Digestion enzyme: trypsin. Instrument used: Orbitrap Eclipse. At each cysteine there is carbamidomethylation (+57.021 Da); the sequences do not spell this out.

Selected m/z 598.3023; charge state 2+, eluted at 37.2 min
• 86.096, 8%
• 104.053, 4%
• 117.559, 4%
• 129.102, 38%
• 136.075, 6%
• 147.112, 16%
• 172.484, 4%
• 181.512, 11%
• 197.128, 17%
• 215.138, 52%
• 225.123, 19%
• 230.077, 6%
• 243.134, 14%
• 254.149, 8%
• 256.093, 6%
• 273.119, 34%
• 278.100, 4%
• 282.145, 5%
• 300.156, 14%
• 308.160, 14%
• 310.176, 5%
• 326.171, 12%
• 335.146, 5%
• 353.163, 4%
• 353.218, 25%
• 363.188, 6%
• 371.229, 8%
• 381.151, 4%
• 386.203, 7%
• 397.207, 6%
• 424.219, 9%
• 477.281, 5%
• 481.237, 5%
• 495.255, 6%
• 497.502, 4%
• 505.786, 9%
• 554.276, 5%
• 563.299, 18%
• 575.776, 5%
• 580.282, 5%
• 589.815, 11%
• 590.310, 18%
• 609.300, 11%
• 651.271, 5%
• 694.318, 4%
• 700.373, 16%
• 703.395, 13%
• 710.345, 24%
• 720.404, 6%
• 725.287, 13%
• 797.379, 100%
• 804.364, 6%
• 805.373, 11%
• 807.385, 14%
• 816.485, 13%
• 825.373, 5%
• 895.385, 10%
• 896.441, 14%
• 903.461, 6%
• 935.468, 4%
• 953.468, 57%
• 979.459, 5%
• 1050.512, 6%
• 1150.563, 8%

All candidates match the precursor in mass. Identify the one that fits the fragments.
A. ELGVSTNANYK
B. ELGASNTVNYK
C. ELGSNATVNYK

Best fit: A
The matched b and y ions number 11 for A, 7 for B and 7 for C.

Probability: 0.99
Peak assignments: 86.096 immonium L/I | 129.102 y1-H2O+ | 136.075 immonium Y | 147.112 y1+ | 215.138 a2+ | 225.123 b2-H2O+ | 243.134 b2+ | 282.145 b3-H2O+ | 300.156 b3+ | 310.176 y2+ | 424.219 y3+ | 495.255 y4+ | 609.300 y5+ | 710.345 y6+ | 797.379 y7+ | 896.441 y8+ | 953.468 y9+